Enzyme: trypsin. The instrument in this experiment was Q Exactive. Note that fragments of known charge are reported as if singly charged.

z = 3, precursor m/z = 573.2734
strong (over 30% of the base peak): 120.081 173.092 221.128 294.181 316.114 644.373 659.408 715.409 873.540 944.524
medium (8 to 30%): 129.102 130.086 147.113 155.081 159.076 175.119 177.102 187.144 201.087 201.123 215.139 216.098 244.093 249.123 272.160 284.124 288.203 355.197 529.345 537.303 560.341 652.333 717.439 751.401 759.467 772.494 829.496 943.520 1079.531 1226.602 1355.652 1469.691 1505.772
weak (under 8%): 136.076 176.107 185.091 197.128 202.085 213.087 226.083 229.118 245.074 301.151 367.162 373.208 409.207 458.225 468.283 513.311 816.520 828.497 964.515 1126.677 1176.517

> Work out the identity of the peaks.
  147.113 y1 +K
  294.181 y2 +F
  409.207 y3 +D
  537.303 y4 +K
  652.333 y5 +D
  751.401 y6 +V
  964.515 y8 +NV
  1079.531 y9 +D
  1226.602 y10 +F
  1355.652 y11 +E
  1469.691 y12 +N
  249.123 b2 +TF
  129.102 y1-H2O
  130.086 y1-NH3
  221.128 a2
  458.225 internal-VDKD
  120.081 immonium F

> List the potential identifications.
1) TFNEFDNVVDKDFK, high

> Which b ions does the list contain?
b2.